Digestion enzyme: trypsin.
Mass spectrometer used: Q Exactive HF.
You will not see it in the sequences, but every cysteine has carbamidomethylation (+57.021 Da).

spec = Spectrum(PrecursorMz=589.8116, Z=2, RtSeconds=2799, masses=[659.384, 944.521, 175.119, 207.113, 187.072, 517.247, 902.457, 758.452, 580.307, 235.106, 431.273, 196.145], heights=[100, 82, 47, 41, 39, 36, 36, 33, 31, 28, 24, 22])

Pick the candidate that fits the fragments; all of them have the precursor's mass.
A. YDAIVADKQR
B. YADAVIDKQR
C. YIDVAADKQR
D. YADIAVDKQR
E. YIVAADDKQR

YADAVIDKQR (B).

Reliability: very strong
Annotated peaks:
659.384 y5
944.521 y8
175.119 y1
207.113 a2
187.072 int(AD)
758.452 y6
235.106 b2
431.273 y3